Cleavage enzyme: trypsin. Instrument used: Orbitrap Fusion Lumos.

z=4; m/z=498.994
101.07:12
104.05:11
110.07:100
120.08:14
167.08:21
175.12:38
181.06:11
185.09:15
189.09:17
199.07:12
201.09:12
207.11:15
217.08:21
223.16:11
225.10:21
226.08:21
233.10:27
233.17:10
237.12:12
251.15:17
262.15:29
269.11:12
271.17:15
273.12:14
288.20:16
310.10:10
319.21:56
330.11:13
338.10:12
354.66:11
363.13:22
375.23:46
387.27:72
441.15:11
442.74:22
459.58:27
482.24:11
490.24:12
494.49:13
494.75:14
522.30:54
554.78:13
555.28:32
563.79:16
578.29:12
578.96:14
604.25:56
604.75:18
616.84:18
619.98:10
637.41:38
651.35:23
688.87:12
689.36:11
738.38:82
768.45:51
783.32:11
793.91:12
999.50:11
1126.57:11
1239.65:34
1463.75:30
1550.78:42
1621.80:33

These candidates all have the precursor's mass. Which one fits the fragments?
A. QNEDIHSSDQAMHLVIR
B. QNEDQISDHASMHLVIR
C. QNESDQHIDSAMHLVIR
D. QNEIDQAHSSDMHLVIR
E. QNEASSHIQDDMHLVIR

Answer: E (QNEASSHIQDDMHLVIR). Matched fragment ions of the b and y series: 7 for A, 7 for B, 7 for C, 7 for D and 14 for E.

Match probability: 99%
Marked peaks: {"110.07": "imm(H)", "387.27": "y(3)", "319.21": "y(5)^2", "604.25": "b(11)-18^2", "768.45": "y(6)", "1550.78": "y(13)", "175.12": "y(1)", "637.41": "y(5)", "1239.65": "y(10)", "1621.80": "y(14)", "555.28": "y(9)-17^2", "1463.75": "y(12)", "459.58": "y(11)^3", "225.10": "b(2)-18", "226.08": "b(2)-17", "604.75": "b(11)-17^2", "251.15": "internal HI", "563.79": "y(9)^2", "288.20": "y(2)", "271.17": "y(2)-17", "494.49": "parent-18^4", "554.78": "y(9)-18^2", "101.07": "a(1)", "269.11": "internal MH", "201.09": "internal EA", "688.87": "y(11)^2", "1126.57": "y(9)", "104.05": "imm(M)", "223.16": "internal HI-28"}